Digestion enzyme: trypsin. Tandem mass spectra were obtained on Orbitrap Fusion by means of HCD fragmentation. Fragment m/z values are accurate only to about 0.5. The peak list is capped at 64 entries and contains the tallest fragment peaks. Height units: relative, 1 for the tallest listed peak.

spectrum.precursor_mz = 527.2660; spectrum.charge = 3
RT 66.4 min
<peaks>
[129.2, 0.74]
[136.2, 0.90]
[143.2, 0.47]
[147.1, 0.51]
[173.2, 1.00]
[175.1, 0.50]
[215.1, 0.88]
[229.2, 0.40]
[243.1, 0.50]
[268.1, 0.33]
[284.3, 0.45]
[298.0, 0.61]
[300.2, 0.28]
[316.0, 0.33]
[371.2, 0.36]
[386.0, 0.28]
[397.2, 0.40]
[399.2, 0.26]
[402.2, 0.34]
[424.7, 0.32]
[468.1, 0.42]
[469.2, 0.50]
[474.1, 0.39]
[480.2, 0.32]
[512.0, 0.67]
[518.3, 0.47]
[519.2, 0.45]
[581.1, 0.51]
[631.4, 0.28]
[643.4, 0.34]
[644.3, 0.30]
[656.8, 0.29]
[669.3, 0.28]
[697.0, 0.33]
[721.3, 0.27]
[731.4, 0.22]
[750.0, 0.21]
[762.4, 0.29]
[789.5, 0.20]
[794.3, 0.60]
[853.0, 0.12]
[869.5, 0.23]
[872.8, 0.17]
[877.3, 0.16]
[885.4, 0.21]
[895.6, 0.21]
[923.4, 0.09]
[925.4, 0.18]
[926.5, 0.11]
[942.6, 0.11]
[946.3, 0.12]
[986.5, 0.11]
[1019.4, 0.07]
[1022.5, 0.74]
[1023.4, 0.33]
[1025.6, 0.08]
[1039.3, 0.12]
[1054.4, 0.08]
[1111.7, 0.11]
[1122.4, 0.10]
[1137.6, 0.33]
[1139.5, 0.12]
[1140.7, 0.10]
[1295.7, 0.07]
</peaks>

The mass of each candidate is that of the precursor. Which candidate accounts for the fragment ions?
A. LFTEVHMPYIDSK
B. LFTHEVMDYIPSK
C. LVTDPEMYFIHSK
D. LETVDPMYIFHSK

The answer is D, LETVDPMYIFHSK.

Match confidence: secure
Peaks accounted for: 129.2 y1-H2O; 136.2 immonium Y; 147.1 y1; 215.1 a2; 243.1 b2; 371.2 y3; 512.0 y8^2; 518.3 y4; 631.4 y5; 669.3 y11^2; 794.3 y6; 925.4 y7; 926.5 y7 M+1; 1022.5 y8; 1023.4 y8 M+1; 1137.6 y9